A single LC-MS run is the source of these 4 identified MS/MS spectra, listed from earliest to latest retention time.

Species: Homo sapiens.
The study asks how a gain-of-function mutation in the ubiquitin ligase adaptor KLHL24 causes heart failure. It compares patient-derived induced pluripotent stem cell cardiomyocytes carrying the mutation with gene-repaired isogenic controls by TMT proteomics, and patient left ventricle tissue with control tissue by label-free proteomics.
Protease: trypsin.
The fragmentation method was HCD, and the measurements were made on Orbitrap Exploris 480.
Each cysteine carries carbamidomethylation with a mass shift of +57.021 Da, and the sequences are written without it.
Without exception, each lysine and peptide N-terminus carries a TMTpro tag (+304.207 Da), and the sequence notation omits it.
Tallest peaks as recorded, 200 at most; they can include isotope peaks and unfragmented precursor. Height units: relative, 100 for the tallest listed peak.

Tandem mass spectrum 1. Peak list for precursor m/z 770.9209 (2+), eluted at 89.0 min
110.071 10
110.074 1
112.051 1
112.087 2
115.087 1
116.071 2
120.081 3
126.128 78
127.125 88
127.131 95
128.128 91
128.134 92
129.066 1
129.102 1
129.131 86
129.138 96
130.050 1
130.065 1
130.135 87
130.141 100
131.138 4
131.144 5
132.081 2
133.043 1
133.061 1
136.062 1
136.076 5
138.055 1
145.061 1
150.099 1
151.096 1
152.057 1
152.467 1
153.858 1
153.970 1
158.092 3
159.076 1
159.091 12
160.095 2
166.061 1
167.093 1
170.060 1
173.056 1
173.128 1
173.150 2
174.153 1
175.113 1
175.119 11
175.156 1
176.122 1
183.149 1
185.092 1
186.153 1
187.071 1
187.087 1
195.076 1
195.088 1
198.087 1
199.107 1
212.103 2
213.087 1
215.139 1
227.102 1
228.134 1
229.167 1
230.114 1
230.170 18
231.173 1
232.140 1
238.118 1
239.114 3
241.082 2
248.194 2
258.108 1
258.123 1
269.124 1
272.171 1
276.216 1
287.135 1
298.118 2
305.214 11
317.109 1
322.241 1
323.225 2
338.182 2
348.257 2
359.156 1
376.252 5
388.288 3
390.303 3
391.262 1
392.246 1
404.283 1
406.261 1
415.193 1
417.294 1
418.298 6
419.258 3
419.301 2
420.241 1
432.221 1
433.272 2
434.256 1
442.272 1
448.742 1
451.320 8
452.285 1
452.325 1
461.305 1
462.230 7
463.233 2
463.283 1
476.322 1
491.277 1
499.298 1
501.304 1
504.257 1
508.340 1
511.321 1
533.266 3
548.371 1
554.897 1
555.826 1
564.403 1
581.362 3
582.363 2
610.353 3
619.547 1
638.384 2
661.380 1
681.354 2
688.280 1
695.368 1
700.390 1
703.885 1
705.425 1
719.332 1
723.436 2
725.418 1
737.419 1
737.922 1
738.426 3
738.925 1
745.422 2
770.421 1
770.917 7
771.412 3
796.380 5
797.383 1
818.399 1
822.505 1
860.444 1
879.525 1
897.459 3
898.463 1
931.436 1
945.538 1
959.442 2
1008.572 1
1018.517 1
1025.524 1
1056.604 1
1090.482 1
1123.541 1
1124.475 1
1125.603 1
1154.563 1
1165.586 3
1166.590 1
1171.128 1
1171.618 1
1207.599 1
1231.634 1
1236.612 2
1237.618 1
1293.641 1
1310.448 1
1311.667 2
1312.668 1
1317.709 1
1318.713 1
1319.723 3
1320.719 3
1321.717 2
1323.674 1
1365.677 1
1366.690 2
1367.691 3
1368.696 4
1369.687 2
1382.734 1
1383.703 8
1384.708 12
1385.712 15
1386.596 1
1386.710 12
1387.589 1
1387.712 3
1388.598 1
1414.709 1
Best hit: AFSLVGETQER
How sure: firm, 99%
Share of listed intensity explained: 75% | Source protein: PH and SEC7 domain-containing protein 3 (PSD3, Q9NYI0) | Neutral mass: 1539.827 Da
Peak assignments: 112.087 R-NH3 immonium; 120.081 F immonium; 126.128 tag reporter; 127.125 tag reporter; 127.131 tag reporter; 128.128 tag reporter; 128.134 tag reporter; 129.131 tag reporter; 129.138 tag reporter; 130.135 tag reporter; 130.141 tag reporter; 131.138 tag reporter; 131.144 tag reporter; 158.092 y1-NH3; 175.119 y1; 176.122 y1 13C; 287.135 y2-NH3; 305.214 tag ion; 348.257 a1; 376.252 b1; 415.193 y3-NH3; 432.221 y3; 533.266 y4; 610.353 b3; 705.425 b4-H2O; 719.332 y6; 723.436 b4; 770.917 prec++; 818.399 y7; 822.505 b5; 879.525 b6; 1008.572 b7; 1018.517 y9; 1165.586 y10; 1166.590 y10 13C

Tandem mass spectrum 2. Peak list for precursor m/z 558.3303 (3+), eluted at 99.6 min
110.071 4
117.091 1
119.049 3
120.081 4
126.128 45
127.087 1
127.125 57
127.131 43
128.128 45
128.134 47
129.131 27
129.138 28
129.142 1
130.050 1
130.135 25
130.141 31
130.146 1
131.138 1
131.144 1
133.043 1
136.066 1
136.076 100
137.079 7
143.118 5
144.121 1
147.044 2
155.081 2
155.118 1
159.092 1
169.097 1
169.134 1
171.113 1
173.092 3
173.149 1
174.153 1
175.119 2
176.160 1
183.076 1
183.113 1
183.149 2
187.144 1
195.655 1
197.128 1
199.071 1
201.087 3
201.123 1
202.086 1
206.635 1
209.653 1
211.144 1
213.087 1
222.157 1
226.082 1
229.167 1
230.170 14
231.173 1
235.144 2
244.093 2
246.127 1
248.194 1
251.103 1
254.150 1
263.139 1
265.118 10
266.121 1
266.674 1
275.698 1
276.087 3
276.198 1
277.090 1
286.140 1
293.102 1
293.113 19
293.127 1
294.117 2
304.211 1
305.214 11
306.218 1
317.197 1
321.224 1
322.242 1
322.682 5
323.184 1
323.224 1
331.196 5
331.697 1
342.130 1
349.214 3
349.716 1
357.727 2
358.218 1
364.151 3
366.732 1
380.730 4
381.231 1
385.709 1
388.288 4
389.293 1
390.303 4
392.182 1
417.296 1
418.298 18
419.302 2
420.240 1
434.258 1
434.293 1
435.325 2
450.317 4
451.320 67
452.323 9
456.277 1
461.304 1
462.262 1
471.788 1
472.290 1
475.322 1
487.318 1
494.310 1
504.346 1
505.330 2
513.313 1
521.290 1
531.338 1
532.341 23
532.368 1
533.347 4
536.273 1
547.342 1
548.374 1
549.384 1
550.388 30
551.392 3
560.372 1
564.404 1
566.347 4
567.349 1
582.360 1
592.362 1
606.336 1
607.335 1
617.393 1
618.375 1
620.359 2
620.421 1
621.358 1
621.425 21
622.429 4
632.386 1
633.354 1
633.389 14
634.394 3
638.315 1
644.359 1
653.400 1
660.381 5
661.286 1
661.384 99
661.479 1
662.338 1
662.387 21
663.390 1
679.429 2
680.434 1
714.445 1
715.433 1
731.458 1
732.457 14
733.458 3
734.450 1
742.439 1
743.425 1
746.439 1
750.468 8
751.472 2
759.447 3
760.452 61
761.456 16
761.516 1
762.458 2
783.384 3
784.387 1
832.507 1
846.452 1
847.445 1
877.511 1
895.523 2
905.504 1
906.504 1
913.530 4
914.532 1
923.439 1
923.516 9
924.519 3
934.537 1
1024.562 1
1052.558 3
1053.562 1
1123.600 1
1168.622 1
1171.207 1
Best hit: LNEVYEAVK
How sure: firm, 99%
Share of listed intensity explained: 86% | Source protein: Protein polybromo-1 (PBRM1, Q86U86) | Neutral mass: 1671.969 Da
Peak assignments: 126.128 tag reporter; 127.125 tag reporter; 127.131 tag reporter; 128.128 tag reporter; 128.134 tag reporter; 129.131 tag reporter; 129.138 tag reporter; 129.142 tag reporter; 130.135 tag reporter; 130.141 tag reporter; 130.146 tag reporter; 131.138 tag reporter; 131.144 tag reporter; 136.076 Y immonium; 137.079 Y immonium 13C; 143.118 internal-AV-CO; 144.121 internal-AV-CO 13C; 171.113 internal-AV; 173.092 internal-EA-CO; 183.076 internal-EA-H2O; 201.087 internal-EA; 226.082 internal-NE-H2O; 235.144 internal-VY-CO; 244.093 internal-NE; 263.139 internal-VY; 265.118 internal-YE-CO; 266.121 internal-YE-CO 13C; 275.698 y2++; 276.198 y2++ 13C; 293.113 internal-YE; 294.117 internal-YE 13C; 305.214 tag ion; 306.218 tag ion 13C; 364.151 internal-YEA; 366.732 y4-H2O++; 390.303 a1; 392.182 internal-EVY; 418.298 b1; 419.302 b1 13C; 434.293 y1-NH3; 451.320 y1; 452.323 y1 13C; 504.346 a2; 532.341 b2; 533.347 b2 13C; 550.388 y2; 551.392 y2 13C; 621.425 y3; 622.429 y3 13C; 633.389 a3; 634.394 a3 13C; 644.359 b3-NH3; 661.384 b3; 662.387 b3 13C; 663.390 b3 13C2; 732.457 y4-H2O; 733.458 y4-H2O 13C; 742.439 b4-H2O; 743.425 b4-NH3; 750.468 y4; 751.472 y4 13C; 760.452 b4; 761.456 b4 13C; 762.458 b4 13C2; 895.523 y5-H2O; 905.504 b5-H2O; 906.504 b5-H2O 13C; 913.530 y5; 914.532 y5 13C; 923.516 b5; 924.519 b5 13C; 1024.562 a6; 1052.558 b6; 1053.562 b6 13C; 1123.600 b7

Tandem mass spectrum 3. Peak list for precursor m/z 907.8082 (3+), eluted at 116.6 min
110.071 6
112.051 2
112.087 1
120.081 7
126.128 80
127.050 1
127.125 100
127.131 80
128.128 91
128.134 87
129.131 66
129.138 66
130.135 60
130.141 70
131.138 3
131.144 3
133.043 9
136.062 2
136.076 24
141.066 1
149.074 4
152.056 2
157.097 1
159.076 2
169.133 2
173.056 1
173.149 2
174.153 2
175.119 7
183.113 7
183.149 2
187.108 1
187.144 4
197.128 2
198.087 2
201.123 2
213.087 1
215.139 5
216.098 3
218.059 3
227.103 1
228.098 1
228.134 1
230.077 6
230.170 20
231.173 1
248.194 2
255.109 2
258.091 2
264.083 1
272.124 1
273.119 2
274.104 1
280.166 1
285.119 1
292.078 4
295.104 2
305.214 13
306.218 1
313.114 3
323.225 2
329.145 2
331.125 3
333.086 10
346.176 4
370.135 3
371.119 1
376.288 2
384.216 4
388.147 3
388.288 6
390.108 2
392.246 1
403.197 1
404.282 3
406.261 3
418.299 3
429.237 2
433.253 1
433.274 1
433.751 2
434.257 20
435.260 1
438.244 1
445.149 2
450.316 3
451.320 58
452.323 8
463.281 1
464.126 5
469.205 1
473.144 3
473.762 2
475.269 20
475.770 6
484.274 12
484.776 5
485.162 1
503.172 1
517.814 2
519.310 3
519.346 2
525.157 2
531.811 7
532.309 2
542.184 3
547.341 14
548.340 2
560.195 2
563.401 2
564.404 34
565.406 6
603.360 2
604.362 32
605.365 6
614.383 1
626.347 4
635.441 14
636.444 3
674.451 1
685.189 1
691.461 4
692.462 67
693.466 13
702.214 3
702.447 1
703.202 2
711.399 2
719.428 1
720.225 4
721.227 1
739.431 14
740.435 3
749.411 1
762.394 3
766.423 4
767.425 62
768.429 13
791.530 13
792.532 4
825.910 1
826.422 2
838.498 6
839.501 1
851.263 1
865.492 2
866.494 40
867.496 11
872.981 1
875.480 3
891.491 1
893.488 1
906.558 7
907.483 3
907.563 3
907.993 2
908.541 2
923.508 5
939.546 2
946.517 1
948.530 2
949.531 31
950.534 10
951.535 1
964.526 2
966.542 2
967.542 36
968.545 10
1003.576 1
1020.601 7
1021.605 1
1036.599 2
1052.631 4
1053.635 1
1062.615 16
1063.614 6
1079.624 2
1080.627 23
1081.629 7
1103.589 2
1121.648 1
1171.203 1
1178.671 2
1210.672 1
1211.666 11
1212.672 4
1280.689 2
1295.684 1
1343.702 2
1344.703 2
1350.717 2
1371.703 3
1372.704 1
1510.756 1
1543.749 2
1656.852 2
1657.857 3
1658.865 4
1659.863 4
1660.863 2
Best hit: ELGYVTLMCGDGTNDVGALK
How sure: firm, 99%
Share of listed intensity explained: 83% | Source protein: Endoplasmic reticulum transmembrane helix translocase (ATP13A1, Q9HD20) | Neutral mass: 2720.403 Da
Peak assignments: 126.128 tag reporter; 127.125 tag reporter; 127.131 tag reporter; 128.128 tag reporter; 128.134 tag reporter; 129.131 tag reporter; 129.138 tag reporter; 130.135 tag reporter; 130.141 tag reporter; 131.138 tag reporter; 131.144 tag reporter; 133.043 C(cam) immonium; 136.076 Y immonium; 141.066 internal-GT-H2O; 157.097 internal-VG; 159.076 internal-GT; 173.056 internal-GD; 183.113 internal-VT-H2O; 187.144 internal-TL-CO; 197.128 internal-TL-H2O; 198.087 internal-TN-H2O; 201.123 internal-VT; 215.139 internal-TL; 216.098 internal-TN; 218.059 internal-CG; 228.134 internal-VGA; 230.077 internal-ND; 255.109 internal-GTN-H2O; 264.083 internal-MC-CO; 272.124 internal-DVG; 273.119 internal-GTN; 274.104 internal-DGT; 292.078 internal-MC; 305.214 tag ion; 306.218 tag ion 13C; 313.114 internal-TND-H2O; 329.145 internal-NDV; 331.125 internal-TND; 333.086 internal-CGD; 388.147 internal-DGTN; 390.108 internal-CGDG; 406.261 a1; 434.257 b1; 435.260 b1 13C; 451.320 y1; 452.323 y1 13C; 464.126 internal-MCGD; 519.346 a2; 547.341 b2; 548.340 b2 13C; 564.404 y2; 565.406 y2 13C; 604.362 b3; 605.365 b3 13C; 635.441 y3; 636.444 y3 13C; 674.451 y4-H2O; 692.462 y4; 693.466 y4 13C; 739.431 a4; 740.435 a4 13C; 749.411 b4-H2O; 767.425 b4; 768.429 b4 13C; 791.530 y5; 792.532 y5 13C; 838.498 a5; 839.501 a5 13C; 866.494 b5; 867.496 b5 13C; 939.546 a6; 949.531 b6-H2O; 950.534 b6-H2O 13C; 951.535 b6-H2O 13C2; 967.542 b6; 968.545 b6 13C; 1003.576 y7-NH3; 1020.601 y7; 1021.605 y7 13C; 1052.631 a7; 1053.635 a7 13C; 1062.615 b7-H2O; 1063.614 b7-H2O 13C; 1080.627 b7; 1081.629 b7 13C; 1121.648 y8; 1178.671 y9; 1211.666 b8; 1212.672 b8 13C; 1343.702 a9; 1344.703 a9 13C; 1350.717 y11; 1371.703 b9; 1372.704 b9 13C; 1510.756 y12; 1543.749 b11

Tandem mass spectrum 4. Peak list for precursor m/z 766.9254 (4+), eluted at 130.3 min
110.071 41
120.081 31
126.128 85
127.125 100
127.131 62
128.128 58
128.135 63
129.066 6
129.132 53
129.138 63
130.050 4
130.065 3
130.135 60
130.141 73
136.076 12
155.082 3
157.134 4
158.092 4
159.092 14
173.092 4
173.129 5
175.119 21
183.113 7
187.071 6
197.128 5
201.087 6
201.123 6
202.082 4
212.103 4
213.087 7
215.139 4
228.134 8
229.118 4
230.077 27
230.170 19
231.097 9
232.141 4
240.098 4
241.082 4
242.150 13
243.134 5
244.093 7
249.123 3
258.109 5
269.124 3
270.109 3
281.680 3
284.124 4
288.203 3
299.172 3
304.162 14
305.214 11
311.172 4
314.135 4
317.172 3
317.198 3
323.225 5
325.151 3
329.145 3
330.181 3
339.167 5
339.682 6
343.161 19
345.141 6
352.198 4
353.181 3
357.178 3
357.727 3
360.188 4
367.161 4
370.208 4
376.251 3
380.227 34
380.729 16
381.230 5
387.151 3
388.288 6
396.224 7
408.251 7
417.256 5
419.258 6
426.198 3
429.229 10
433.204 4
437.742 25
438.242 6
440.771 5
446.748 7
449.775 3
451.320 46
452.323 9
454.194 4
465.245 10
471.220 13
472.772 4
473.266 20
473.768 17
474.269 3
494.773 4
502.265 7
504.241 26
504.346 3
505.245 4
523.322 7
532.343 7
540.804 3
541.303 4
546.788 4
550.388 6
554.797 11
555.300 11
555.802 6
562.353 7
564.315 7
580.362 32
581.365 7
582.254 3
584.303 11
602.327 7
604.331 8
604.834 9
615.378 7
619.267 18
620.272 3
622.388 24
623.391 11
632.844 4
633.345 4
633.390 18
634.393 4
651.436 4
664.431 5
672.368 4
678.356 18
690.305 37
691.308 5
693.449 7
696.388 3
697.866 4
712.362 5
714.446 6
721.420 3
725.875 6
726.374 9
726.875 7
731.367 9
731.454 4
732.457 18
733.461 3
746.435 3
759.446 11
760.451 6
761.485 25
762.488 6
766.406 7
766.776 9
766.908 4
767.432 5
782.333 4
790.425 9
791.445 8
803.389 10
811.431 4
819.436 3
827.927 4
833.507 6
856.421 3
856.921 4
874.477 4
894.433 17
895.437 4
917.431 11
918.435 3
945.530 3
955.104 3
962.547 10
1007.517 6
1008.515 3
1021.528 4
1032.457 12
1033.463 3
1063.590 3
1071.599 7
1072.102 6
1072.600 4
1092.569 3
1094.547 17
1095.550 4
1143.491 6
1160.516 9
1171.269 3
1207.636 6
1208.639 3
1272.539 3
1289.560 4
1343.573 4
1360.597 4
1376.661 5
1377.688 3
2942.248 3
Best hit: NLTVTETQDAVFTVELTHPNVK
How sure: good, 90%
Share of listed intensity explained: 44% | Source protein: Titin (TTN, Q8WZ42) | Neutral mass: 3063.672 Da
Peak assignments: 110.071 H immonium; 120.081 F immonium; 126.128 tag reporter; 127.125 tag reporter; 127.131 tag reporter; 128.128 tag reporter; 128.135 tag reporter; 129.132 tag reporter; 129.138 tag reporter; 130.135 tag reporter; 130.141 tag reporter; 305.214 tag ion; 311.172 internal-PNV; 345.141 internal-TQD; 352.198 internal-LTH; 419.258 b1; 449.775 y5++; 451.320 y1; 452.323 y1 13C; 504.346 a2; 532.343 b2; 550.388 y2; 615.378 b3-H2O; 633.390 b3; 634.393 b3 13C; 664.431 y3; 714.446 b4-H2O; 721.420 y10++; 732.457 b4; 733.461 b4 13C; 761.485 y4; 762.488 y4 13C; 811.431 y19+++; 833.507 b5; 945.530 b6-NH3; 962.547 b6; 1063.590 b7